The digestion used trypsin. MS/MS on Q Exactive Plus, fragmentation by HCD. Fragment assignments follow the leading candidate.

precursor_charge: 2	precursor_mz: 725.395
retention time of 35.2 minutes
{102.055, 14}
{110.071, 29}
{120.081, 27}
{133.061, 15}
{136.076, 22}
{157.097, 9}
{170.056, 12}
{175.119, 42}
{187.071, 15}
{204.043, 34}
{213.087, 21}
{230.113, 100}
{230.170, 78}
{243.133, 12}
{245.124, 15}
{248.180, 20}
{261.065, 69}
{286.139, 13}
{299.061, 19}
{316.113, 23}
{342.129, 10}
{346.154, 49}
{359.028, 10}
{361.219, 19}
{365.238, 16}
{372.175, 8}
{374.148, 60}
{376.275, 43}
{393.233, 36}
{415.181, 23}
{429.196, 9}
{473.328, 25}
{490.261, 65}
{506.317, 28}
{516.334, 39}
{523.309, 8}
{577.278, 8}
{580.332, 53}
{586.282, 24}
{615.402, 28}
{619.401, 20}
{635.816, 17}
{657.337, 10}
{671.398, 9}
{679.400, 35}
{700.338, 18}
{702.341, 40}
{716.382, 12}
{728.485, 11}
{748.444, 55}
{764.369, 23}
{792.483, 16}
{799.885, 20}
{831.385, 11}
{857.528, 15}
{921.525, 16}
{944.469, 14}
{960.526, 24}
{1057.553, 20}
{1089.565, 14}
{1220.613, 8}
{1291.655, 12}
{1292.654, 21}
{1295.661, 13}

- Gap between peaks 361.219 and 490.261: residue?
  The distance between the peaks is 129.042, which fits the residue mass of glutamate (E), 129.043.

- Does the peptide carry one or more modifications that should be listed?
  Yes, it has a TMT 6/10/11-plex tag on the N-terminus.

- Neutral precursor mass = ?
  A neutral mass of 1448.775 Da follows from (m/z − 1.00728) × 2.

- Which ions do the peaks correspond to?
  102.055: imm(E)
136.076: imm(Y)
175.119: y1
230.170: tag ion
245.124: y2-NH3
342.129: int EPD
361.219: y3
365.238: a1
393.233: b1
490.261: y4
506.317: b2
619.401: b3
702.341: y6
716.382: prec-H2O++
748.444: b4
831.385: y7
944.469: y8
960.526: b6
1057.553: y9
1089.565: b7

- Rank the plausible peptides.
    [TMT6plex]-YLLEPDEVSR | 99%